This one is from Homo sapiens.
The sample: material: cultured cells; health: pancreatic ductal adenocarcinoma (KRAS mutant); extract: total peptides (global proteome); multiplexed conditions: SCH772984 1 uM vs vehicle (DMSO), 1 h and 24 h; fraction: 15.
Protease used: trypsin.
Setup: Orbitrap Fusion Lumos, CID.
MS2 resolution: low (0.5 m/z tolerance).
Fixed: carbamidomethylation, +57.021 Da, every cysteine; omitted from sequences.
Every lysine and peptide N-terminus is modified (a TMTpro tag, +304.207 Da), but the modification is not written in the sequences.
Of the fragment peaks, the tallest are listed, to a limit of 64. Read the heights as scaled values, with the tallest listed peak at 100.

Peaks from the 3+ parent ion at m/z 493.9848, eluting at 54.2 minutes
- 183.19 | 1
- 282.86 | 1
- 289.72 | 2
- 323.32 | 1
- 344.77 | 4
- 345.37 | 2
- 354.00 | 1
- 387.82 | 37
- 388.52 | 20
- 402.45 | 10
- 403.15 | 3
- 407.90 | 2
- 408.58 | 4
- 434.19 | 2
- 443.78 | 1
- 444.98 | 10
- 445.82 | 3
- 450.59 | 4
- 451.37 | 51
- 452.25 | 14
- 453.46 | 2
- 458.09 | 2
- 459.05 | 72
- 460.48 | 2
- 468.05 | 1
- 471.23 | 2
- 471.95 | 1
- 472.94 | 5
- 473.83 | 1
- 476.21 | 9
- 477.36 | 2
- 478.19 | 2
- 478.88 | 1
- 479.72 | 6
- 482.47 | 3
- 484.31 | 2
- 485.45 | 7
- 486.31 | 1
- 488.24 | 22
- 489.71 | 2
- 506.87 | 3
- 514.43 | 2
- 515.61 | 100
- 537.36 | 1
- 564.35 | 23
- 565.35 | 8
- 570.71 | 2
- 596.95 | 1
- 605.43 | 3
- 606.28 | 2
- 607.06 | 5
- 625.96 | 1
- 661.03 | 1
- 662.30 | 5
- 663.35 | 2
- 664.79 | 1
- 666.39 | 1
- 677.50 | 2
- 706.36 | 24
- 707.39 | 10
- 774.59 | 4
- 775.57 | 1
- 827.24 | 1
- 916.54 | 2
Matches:
* TATQPLLK (99%)
Modifications: only the fixed ones | Precursor error: +0.5 ppm | Explained intensity: 72% | Backbone bonds with an ion: 4 of 7 | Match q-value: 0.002 | Protein match: Solute carrier family 12 member 2 (SLC12A2, P55011) | Position in protein: 984-991 | Protein's organism: Homo sapiens | Measured neutral mass: 1478.933 Da | Residues whose order the peaks leave open: T1-Q4
Marked peaks: [(451.37, "y_1"), (564.35, "y_2"), (774.59, "y_4"), (387.82, "y_4++"), (706.36, "b_4"), (402.45, "b_5++"), (459.05, "b_6++"), (515.61, "b_7++"), (344.77, "b_4-H2O++"), (488.24, "precursor-H2O+++"), (452.25, "y_1 13C"), (565.35, "y_2 13C"), (707.39, "b_4 13C"), (775.57, "y_4 13C")]